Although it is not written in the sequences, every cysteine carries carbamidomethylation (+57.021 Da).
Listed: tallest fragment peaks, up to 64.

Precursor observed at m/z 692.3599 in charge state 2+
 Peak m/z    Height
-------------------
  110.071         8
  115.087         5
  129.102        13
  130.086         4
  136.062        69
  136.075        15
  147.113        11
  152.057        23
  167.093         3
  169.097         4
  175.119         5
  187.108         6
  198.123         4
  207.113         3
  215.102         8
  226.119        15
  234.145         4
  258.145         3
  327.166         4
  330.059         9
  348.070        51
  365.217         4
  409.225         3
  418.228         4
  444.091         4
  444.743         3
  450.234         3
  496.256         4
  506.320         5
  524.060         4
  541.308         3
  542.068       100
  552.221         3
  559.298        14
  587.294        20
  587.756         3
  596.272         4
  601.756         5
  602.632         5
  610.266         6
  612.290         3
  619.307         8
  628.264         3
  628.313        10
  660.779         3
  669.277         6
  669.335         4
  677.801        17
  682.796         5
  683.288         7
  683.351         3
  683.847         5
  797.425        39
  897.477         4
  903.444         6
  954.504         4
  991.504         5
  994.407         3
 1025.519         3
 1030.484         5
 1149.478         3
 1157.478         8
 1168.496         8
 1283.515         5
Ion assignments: {"y1": 147.113, "y7": 797.425, "y9": 991.504, "y9++": 496.256, "b5": 450.234, "b6": 587.294, "b10": 1025.519, "b12++": 619.307, "y1-H2O": 129.102, "y1-NH3": 130.086, "a6": 559.298, "prec-H2O++": 683.351, "prec-NH3++": 683.847, "H immonium": 110.071}
Proposed sequence: [-17.0265]-QPALGHPGQRPDK [fairly high, 90%]
PTMs: cyclisation to pyroglutamate on the N-terminus | Theoretical neutral mass: 1382.7055 Da | Mass error: -0.2 ppm | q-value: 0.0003 | From protein: Tight junction protein 1 (Tjp1, P39447) | Position in protein: 1021-1033 | Protein's organism: Mus musculus | Neutral mass: 1382.705 Da | Stretches of unproven order: Q1-L4, P7-R10, P11-D12

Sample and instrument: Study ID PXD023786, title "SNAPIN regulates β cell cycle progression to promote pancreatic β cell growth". Material from Mus musculus was analysed. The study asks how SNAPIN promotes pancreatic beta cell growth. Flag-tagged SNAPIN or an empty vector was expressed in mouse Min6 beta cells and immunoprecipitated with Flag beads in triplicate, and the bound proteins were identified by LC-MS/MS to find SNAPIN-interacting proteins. Sample details: strain: Min6; material: pancreatic beta cell line cells; treatment: anti-Flag pull-down; extract: Flag immunoprecipitation eluate. Proteins were subjected to digestion with trypsin. How were the spectra acquired? On Orbitrap Fusion Lumos, using HCD.